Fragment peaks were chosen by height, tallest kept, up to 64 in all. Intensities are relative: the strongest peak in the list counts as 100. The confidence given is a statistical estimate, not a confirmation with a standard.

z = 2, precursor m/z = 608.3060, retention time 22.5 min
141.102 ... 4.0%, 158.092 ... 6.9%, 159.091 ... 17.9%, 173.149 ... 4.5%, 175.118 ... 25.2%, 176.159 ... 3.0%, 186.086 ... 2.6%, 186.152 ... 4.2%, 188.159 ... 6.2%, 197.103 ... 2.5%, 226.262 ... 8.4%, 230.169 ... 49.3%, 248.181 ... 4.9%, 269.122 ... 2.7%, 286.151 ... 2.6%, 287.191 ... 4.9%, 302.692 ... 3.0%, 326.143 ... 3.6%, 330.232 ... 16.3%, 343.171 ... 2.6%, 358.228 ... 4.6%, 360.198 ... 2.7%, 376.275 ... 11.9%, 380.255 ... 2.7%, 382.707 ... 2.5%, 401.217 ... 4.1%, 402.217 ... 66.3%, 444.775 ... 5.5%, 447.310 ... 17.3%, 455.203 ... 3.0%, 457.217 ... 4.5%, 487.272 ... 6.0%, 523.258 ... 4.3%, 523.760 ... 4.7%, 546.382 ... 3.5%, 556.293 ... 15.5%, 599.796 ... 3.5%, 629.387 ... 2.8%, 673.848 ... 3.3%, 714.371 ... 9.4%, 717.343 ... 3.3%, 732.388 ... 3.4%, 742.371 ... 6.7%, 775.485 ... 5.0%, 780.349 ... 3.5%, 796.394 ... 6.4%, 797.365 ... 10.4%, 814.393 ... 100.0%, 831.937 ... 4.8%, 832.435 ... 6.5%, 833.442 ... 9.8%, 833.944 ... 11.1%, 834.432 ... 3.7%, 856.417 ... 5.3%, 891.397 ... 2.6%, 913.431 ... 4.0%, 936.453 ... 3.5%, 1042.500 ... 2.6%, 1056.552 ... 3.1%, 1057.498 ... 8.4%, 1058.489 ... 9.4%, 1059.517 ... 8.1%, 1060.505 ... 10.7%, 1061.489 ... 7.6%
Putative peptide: (+229.16)-GDPGWNGQR
Estimated confidence: 99%
Not ruled out: n/a
Modifications: a TMT 6/10/11-plex tag on the N-terminus
Explained intensity: 58%
Cleavages seen: 8 of 8
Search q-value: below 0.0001
Source protein: Calcium homeostasis endoplasmic reticulum protein (CHERP, Q8IWX8)
Position in protein: 468-476
Protein's organism: Homo sapiens
Assigned peaks: 175.118: y1, 360.198: y3, 717.343: y6, 814.393: y7, 287.191: b1, 402.217: b2, 556.293: b4, 742.371: b5, 856.417: b6, 913.431: b7, 158.092: y1-NH3, 286.151: y2-NH3, 343.171: y3-NH3, 457.217: y4-NH3, 797.365: y7-NH3, 714.371: a5, 599.796: parent-NH3++, 186.086: internal GQ, 455.203: internal PGWN, 159.091: Imm-W, 230.169: intact tag

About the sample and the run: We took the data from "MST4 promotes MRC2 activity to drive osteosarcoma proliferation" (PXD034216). organism=Homo sapiens. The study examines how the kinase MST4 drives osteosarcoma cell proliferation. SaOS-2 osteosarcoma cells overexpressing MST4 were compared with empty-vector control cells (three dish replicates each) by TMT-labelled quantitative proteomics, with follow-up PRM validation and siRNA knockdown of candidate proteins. Sample conditions: strain: SaOS-2; material: osteosarcoma cells; tmt mix: MST4 overexpression and empty vector control, three replicates each. The digesting enzyme was trypsin. The instrument in this experiment was Orbitrap Fusion; ions were fragmented by HCD.